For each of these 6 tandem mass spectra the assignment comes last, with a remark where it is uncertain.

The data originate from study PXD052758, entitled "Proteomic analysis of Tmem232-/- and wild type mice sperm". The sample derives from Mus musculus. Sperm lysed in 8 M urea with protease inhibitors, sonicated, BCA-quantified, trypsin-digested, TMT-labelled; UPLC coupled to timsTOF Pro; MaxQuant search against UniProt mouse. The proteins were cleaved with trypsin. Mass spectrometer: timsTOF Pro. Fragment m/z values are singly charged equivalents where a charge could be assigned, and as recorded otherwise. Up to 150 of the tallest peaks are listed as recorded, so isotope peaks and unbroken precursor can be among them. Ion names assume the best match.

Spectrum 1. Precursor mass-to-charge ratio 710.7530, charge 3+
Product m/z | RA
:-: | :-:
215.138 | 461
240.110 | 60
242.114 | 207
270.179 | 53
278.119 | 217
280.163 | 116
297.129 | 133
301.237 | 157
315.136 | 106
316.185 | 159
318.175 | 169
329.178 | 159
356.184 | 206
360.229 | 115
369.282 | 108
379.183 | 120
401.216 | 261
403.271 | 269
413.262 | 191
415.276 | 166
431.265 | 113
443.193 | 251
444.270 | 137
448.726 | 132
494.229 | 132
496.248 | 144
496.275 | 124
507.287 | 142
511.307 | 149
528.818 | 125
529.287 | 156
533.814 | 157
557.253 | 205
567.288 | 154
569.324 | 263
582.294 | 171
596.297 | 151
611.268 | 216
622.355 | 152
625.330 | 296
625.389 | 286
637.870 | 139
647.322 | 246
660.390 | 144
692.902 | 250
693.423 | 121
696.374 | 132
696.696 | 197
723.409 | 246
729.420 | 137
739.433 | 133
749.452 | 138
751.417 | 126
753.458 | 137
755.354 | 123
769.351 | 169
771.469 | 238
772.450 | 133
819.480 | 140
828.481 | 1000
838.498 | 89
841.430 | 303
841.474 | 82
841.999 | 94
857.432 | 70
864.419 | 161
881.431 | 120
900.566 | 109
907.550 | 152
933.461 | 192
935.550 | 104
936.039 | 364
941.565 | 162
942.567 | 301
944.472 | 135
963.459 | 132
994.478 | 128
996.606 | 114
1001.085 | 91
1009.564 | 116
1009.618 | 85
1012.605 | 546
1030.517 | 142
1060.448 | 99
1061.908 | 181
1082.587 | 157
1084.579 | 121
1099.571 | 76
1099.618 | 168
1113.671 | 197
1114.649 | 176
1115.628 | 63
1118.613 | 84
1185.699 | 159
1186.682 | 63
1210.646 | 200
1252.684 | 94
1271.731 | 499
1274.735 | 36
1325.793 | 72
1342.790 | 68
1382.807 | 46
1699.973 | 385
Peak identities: 828.481: y7; 1012.605: y9; 1271.731: y12; 1699.973: y16; 403.271: a4; 692.902: y13^2; 771.469: y6; 1113.671: y10; 413.262: b4-H2O; 318.175: b3; 941.565: y8; 316.185: int. LTT; 511.307: y4; 749.452: y14^2; 431.265: b4; 935.550: y18^2; 841.999: y16-NH3^2; 841.474: y16-H2O^2
Putative IDs: {"LFGLTTILSATALGFLAHKR": "high"}
Formula: C100H164N26O25
Species: Mus musculus
Residues the ladder does not order: L1-F2, S9-A10, F15-L16, A17-R20

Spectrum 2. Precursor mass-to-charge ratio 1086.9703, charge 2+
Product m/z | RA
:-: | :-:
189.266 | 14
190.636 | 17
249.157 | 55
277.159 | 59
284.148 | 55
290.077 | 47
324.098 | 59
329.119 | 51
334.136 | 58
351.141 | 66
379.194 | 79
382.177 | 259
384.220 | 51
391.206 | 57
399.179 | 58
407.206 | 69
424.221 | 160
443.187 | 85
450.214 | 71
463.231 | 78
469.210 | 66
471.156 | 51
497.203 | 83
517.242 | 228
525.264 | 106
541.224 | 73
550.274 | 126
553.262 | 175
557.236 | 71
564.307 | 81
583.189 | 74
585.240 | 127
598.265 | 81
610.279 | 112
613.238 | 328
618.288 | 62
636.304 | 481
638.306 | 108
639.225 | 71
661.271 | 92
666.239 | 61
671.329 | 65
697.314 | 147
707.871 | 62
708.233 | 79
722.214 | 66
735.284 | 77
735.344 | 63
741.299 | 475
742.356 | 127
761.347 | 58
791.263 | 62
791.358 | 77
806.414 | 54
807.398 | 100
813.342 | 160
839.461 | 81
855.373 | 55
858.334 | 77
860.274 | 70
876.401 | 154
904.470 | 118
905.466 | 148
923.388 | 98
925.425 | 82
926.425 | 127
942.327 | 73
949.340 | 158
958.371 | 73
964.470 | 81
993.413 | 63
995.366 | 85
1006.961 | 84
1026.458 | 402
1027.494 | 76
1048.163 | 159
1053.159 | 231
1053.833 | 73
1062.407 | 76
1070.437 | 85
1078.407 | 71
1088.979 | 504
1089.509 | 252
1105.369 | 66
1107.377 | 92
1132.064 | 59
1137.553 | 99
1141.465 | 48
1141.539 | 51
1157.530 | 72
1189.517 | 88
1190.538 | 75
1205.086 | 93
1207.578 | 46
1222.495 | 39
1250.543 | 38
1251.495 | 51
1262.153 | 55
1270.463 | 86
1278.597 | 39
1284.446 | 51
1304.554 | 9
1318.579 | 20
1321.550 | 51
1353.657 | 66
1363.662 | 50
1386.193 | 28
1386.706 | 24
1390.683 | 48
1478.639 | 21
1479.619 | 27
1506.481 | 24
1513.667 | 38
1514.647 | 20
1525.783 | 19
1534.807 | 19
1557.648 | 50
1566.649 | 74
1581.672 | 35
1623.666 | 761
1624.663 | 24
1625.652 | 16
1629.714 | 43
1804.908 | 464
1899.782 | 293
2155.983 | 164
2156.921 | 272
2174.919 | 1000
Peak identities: 636.304: y6; 382.177: b3; 949.340: b7; 1137.553: y11; 923.388: y17-NH3^2; 1270.463: b10; 839.461: y9-CH4SO; 1353.657: y13; 618.288: y6-H2O; 391.206: y3; 806.414: y8; 1207.578: y12-NH3; 1513.667: y14
Putative IDs: {"YFAYDC[Carbamidomethyl]ESSFPGISTGPM[Oxidation]K": "fairly high"}
Formula: C97H137N21O32S2
Species: Mus musculus
Residues the ladder does not order: Y1-A3, Y4-D5, S9-F10, G12-I13, S14-G16, P17-K19

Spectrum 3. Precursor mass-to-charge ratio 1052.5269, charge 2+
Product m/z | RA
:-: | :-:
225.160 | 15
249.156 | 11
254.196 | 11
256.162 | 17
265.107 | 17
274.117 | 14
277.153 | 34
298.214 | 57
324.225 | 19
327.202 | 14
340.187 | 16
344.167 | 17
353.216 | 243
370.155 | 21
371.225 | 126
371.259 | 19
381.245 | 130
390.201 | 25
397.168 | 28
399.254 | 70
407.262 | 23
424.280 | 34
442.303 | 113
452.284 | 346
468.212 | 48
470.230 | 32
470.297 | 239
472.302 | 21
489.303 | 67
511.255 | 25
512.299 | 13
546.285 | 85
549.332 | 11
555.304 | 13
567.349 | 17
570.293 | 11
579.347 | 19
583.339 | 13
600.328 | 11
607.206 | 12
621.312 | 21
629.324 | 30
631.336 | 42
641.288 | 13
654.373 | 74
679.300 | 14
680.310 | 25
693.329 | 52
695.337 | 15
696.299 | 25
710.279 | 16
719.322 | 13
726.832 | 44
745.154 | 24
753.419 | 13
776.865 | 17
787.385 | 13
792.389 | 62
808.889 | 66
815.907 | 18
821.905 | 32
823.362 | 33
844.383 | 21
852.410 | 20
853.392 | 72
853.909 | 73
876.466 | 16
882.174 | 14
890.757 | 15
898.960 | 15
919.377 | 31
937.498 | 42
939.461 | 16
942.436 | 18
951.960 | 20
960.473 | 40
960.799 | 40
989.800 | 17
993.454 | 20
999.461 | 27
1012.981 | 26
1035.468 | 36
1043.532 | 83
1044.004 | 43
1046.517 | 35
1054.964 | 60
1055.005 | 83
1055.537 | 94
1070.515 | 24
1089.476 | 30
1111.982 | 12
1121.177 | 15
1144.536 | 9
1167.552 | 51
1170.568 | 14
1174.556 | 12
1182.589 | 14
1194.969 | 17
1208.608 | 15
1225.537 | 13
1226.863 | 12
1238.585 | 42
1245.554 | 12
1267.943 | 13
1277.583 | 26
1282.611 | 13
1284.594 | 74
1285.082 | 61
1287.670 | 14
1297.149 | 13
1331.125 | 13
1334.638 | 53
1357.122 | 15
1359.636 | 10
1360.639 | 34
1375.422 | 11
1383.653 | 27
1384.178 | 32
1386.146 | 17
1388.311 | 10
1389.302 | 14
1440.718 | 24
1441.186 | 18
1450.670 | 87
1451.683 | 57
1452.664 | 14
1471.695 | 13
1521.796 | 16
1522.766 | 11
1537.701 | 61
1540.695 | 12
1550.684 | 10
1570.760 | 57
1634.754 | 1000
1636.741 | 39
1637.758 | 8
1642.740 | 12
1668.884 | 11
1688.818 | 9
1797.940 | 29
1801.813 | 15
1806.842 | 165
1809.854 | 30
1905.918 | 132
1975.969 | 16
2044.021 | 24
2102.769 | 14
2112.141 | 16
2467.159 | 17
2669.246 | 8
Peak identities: 1634.754: y15; 452.284: b5-H2O; 470.297: b5; 1806.842: y17; 1905.918: y18; 381.245: b4-H2O; 442.303: a5; 1450.670: y13; 546.285: y5; 1043.532: precursor-H2O^2; 654.373: b7; 853.392: y16^2; 399.254: b4; 808.889: y15-H2O^2; 792.389: y7; 1537.701: y14; 1451.683: y13 13C; 298.214: b3; 1570.760: y15-CH4SO; 693.329: y6; 1167.552: y10; 468.212: int. PSPDA; 1044.004: precursor-NH3^2; 937.498: b10; 1238.585: y11; 629.324: y6-CH4SO; 397.168: int. PSPD; 390.201: y3; 1070.515: y9; 844.383: y16-H2O^2; 567.349: b6; 939.461: y8; 549.332: b6-H2O
Putative IDs: {"VVVTAPSPDAPMFVM[Oxidation]GVNEK": "high"}
Formula: C93H150N22O29S2
Species: Mus musculus
Residues the ladder does not order: P8-D9, G16-V17, N18-K20

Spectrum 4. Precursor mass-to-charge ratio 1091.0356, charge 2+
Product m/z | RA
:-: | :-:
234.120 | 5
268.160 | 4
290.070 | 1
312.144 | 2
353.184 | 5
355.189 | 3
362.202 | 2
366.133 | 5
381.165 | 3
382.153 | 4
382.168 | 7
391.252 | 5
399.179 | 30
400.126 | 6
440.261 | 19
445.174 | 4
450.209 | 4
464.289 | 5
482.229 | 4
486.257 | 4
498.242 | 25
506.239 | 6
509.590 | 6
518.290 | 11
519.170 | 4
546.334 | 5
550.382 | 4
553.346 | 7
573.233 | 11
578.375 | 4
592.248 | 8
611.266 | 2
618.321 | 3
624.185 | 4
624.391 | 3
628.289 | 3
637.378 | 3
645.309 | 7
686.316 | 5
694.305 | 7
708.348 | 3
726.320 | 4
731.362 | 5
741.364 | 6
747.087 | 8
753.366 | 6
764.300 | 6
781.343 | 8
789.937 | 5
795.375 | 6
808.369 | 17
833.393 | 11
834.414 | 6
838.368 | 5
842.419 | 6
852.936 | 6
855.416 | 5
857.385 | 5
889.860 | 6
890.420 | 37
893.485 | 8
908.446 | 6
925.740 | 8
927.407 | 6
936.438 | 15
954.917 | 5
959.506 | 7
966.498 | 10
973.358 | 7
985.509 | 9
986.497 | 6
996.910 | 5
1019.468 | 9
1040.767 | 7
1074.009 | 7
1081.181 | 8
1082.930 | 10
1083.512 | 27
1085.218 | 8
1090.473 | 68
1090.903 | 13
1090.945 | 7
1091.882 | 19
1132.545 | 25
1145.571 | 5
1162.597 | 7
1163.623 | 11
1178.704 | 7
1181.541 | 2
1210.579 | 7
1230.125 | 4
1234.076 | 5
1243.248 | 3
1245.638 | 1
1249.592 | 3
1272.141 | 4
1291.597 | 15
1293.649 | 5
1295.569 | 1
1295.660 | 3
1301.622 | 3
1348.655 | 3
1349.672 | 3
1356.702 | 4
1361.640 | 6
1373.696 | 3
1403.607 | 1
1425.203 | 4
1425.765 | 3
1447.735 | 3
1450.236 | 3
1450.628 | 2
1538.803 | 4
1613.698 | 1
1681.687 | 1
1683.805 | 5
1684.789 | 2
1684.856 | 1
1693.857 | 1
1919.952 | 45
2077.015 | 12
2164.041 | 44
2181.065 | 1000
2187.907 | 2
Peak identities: 2181.065: precursor; 1919.952: y16; 890.420: y8; 399.179: b3; 498.242: b4; 1132.545: y10; 808.369: b6; 936.438: b7; 518.290: y4; 833.393: y7; 1019.468: y9; 1162.597: b9; 645.309: b5; 842.419: y14^2; 1145.571: b9-NH3; 234.120: a2; 1683.805: y14; 382.153: b3-NH3; 628.289: b5-NH3; 1348.655: b11; 1373.696: y12; 381.165: b3-H2O; 1245.638: y11
Putative IDs: {"NFHVFYQLLEGGEEETLR": "high"}
Formula: C99H145N25O31
Species: Mus musculus
Residues the ladder does not order: N1-F2, G12-E14, E15-R18

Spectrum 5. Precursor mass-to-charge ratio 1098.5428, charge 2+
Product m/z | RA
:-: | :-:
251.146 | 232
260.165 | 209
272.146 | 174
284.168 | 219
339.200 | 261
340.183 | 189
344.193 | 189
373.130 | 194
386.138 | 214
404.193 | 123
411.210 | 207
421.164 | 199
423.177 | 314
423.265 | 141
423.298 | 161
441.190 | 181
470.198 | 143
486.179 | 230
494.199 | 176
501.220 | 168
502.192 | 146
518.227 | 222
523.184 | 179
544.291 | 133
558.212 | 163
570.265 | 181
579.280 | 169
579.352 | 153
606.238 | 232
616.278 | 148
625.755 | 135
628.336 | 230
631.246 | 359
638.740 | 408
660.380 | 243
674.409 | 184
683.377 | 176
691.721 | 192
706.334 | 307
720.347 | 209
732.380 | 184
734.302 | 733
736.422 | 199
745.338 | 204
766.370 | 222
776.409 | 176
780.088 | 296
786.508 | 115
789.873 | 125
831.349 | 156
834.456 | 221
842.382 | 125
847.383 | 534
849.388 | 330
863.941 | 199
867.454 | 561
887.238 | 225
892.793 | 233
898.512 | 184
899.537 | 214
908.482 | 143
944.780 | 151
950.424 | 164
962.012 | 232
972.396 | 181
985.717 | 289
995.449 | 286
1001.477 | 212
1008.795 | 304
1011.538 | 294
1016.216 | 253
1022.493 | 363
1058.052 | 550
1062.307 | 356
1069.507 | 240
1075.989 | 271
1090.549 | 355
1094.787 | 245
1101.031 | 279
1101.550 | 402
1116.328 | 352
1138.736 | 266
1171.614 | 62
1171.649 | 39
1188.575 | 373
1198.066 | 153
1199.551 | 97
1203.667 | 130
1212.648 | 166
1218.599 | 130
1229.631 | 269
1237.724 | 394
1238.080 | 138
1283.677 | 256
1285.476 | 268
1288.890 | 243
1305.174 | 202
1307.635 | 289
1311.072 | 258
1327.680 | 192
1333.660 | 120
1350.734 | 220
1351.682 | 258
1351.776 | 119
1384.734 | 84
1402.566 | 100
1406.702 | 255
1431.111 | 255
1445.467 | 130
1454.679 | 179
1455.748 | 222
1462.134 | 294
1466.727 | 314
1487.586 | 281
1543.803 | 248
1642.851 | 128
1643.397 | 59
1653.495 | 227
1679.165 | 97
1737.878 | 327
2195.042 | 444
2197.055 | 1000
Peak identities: 734.302: b6; 847.383: b7; 1737.878: y14; 606.238: b5; 736.422: y6; 441.190: b4-H2O; 423.265: y3; 1199.551: b10-H2O
Putative IDs: {"TDLEM[Oxidation]QIEQLNEELAYLK": "fairly high"}
Formula: C95H154N22O35S
Species: Mus musculus
Residues the ladder does not order: T1-E4, E8-E12, E13-A15, Y16-K18

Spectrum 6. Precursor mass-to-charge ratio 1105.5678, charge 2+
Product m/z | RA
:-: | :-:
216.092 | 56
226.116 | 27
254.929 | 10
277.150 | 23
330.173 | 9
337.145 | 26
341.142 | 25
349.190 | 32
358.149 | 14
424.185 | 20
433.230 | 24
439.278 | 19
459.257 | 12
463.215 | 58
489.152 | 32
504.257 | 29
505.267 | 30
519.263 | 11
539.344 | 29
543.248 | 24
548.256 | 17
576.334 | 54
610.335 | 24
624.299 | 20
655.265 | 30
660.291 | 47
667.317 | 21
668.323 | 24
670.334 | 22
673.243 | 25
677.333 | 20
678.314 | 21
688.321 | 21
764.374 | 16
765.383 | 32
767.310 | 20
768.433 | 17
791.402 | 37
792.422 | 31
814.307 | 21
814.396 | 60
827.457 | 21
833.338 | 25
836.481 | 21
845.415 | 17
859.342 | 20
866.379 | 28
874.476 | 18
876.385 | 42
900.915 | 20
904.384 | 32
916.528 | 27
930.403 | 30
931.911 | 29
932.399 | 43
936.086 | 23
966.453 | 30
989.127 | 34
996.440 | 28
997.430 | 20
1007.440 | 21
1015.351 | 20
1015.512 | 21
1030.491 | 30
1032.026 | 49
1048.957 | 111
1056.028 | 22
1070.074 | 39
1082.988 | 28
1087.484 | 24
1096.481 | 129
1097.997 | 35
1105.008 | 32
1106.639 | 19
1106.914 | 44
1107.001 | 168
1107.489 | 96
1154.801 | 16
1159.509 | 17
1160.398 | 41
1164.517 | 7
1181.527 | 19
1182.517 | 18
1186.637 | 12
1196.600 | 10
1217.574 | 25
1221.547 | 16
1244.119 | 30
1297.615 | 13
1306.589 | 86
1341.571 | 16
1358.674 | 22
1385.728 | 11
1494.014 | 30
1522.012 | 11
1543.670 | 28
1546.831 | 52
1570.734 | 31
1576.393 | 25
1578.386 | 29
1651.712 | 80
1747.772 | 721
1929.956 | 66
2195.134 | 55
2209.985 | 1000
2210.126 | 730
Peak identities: 2210.126: precursor; 1543.670: y14-NH3; 1056.028: y19^2; 1358.674: y12; 677.333: y6; 764.374: y7; 519.263: y4
Putative IDs: {"VPVLQLDSGNYLFSASAIC[Carbamidomethyl]R": "low", "HLYELNRTNPIGMKGHMAK": "very low"}
Another sequence also explains some of the peaks.